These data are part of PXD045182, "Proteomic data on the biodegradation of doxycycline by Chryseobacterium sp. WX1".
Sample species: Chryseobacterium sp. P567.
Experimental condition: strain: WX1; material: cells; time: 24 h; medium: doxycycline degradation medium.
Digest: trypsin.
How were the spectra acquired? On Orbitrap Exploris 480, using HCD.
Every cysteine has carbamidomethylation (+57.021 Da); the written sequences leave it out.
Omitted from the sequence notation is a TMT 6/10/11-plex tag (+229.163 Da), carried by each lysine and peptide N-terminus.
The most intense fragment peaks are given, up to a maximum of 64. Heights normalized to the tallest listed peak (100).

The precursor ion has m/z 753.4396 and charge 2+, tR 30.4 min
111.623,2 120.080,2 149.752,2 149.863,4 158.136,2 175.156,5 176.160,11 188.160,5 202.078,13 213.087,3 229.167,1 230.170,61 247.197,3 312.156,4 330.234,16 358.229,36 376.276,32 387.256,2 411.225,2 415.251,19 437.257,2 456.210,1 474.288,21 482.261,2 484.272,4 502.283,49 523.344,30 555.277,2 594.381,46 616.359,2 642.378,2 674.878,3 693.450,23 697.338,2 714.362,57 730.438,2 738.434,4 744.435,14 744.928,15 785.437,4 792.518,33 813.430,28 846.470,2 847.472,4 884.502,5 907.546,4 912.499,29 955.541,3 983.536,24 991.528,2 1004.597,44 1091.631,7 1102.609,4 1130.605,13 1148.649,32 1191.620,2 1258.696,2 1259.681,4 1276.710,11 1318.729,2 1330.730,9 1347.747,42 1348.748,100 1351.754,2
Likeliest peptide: QGSPDVVAFK [high]
Modifications: only the fixed ones
Chemical formula: C63[13C]8H114N14[15N]2O19
Precursor error: -0.6 ppm
Bond coverage: 9 of 9
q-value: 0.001
Peaks accounted for: 120.080 imm F; 213.087 internal PD; 230.170 intact tag; 312.156 internal PDV; 330.234 a1; 358.229 b1; 376.276 y1; 387.256 a2; 411.225 internal PDVV; 415.251 b2; 474.288 a3; 482.261 internal PDVVA; 484.272 b3-18; 502.283 b3; 523.344 y2; 594.381 y3; 693.450 y4; 697.338 b5-17; 714.362 b5; 744.435 p-18^2; 744.928 p-17^2; 785.437 a6; 792.518 y5; 813.430 b6; 884.502 a7; 907.546 y6; 912.499 b7; 955.541 a8; 983.536 b8; 1004.597 y7; 1091.631 y8; 1102.609 a9; 1130.605 b9; 1148.649 y9